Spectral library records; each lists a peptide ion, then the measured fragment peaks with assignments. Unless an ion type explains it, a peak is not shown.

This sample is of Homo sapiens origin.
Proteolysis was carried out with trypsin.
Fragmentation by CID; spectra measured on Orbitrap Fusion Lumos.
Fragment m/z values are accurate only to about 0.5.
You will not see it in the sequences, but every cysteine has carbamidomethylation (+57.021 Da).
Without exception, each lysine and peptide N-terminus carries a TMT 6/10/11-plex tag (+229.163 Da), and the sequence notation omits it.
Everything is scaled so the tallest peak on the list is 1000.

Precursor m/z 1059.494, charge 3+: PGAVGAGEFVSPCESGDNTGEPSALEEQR
554.36; 60 (b4)
561.26; 79 (y4)
674.34; 93 (y5)
682.36; 52 (b6)
745.37; 66 (y6)
868.44; 129 (b8)
929.47; 1000 (y8)
930.46; 147 (y8 M+1)
979.59; 74 (y18-H2O++)
988.42; 280 (y18++)
1015.54; 90 (b9)
1022.65; 65 (b19-H2O++)
1031.72; 479 (b19++)
1032.43; 159 (y19++)
1114.58; 731 (b10)
1115.53; 498 (y10)
1116.39; 96 (y10 M+1)
1124.56; 91 (b21++)
1201.68; 618 (b11)
1202.69; 115 (b11 M+1)
1216.62; 67 (y11)
1243.17; 41 (b24-H2O++)
1308.80; 62 (b25++)
1312.24; 36 (y25++)
1458.63; 33 (b13)
1502.55; 49 (y14)
1587.73; 56 (b14)
1674.74; 49 (b15)
Reliability: secure